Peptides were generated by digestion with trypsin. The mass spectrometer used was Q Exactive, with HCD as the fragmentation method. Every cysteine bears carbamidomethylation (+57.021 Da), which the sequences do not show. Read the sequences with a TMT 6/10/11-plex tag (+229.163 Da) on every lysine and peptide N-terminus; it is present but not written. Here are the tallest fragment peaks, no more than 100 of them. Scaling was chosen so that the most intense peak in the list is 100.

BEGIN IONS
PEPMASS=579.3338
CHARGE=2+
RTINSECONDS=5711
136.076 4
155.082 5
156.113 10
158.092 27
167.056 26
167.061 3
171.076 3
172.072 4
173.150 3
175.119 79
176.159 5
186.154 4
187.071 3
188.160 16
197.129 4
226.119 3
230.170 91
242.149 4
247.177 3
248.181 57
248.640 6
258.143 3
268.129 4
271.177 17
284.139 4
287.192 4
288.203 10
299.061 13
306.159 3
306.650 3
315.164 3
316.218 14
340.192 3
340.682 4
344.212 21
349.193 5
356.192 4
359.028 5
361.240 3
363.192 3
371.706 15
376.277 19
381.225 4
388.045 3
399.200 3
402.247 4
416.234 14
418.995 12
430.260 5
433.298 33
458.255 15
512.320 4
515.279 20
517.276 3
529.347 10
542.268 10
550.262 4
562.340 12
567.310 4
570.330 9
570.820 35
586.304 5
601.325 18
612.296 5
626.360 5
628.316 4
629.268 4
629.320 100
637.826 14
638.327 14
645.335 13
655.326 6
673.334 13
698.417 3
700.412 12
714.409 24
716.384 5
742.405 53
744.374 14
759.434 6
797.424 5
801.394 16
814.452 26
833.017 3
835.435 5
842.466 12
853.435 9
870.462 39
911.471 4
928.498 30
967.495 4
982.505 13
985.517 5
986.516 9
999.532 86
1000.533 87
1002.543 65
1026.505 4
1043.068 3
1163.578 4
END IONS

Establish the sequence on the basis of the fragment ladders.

Taking the precursor at m/z 579.3338 with its charge of 2+, we get a neutral mass of 1156.653 Da.

From a start of water plus a proton (19.018), the y ions read from the C-terminal end:
y1 175.119: +156.101 = R
y2 288.203: +113.084 = L/I
y4 529.347: +241.144 = perhaps L/I + Q (order unknown)
y6 700.412: +171.065 = perhaps G + N (order unknown)
y7 814.452: +114.040 = N
MH+ minus the last y ion: 343.21 = N with the terminal +229.16

b-ion series, N-terminus onward, starting at 1.007 (a proton):
b1 344.212: +343.205 = N with the terminal +229.16
b2 458.255: +114.043 = N
b3 515.279: +57.024 = G
b4 629.320: +114.041 = N
b5 742.405: +113.085 = L/I
b6 870.462: +128.057 = Q
From the final b ion to the whole peptide (MH+ minus water): 269.19 = perhaps L/I + R (order unknown)

The sequence assigned to this spectrum is NNGNLQLR, and its computed mass is 1156.652 Da. The ladders do not distinguish L from I.

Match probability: 99%
Fragment matches: 629.32 b4, 230.17 cleaved tag, 175.12 y1, 742.41 b5, 870.46 b6, 570.82 precursor-17^2, 158.09 y1-17, 814.45 y7, 714.41 a5, 344.21 b1, 515.28 b3, 601.33 a4, 271.18 y2-17, 458.26 b2, 316.22 a1, 700.41 y6, 842.47 a6, 288.20 y2, 529.35 y4, 853.44 b6-17, 570.33 precursor-18^2, 626.36 y5-17, 612.30 b4-17, 797.42 y7-17, 430.26 a2, 512.32 y4-17, 356.19 internal NLQ, 399.20 internal NGNL